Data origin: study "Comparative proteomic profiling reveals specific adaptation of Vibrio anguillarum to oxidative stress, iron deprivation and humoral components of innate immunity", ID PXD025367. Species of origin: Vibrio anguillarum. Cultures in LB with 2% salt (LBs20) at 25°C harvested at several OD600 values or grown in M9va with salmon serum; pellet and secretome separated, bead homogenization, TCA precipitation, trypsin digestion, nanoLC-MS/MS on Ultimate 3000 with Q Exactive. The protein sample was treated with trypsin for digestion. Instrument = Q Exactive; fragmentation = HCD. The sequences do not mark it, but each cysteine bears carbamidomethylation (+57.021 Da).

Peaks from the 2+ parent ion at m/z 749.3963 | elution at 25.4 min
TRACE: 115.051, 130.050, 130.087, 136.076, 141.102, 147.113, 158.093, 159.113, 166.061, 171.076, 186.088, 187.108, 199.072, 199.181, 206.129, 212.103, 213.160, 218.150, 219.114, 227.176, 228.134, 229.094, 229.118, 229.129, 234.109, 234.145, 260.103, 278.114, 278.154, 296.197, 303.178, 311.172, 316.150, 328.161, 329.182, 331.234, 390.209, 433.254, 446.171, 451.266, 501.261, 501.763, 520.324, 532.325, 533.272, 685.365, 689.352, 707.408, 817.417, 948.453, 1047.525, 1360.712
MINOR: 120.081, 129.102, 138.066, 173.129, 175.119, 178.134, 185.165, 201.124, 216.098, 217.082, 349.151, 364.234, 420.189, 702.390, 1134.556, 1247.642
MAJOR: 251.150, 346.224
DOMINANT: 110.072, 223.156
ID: HILSVMDQAISGAR
Certainty: very strong
Could also be: none
Elemental formula: C63H108N20O20S; Calculated monoisotopic mass: 1496.7769 Da; Error: +0.7 ppm; Backbone bonds with an ion: 9 of 13; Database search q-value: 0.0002; From protein: Polyribonucleotide nucleotidyltransferase (pnp, A0ABR9Z6Z0); Organism: Vibrio anguillarum; Measured neutral mass: 1496.778 Da; Order taken from the database: H1-I2, Q8-I10, G12-A13
Fragment annotation:
* 175.119 = y1
* 303.178 = y3
* 390.209 = y4
* 702.390 = y7
* 817.417 = y8
* 948.453 = y9
* 1047.525 = y10
* 1134.556 = y11
* 1247.642 = y12
* 251.150 = b2
* 364.234 = b3
* 451.266 = b4
* 158.093 = y1-NH3
* 229.129 = y2-NH3
* 685.365 = y7-NH3
* 346.224 = b3-H2O
* 433.254 = b4-H2O
* 532.325 = b5-H2O
* 223.156 = a2
* 159.113 = int. SV-CO
* 173.129 = int. LS-CO
* 187.108 = int. SV
* 199.181 = int. IL-CO
* 201.124 = int. LS
* 216.098 = int. SGA
* 227.176 = int. IL
* 329.182 = int. AISG
* 446.171 = int. MDQA
* 110.072 = imm. H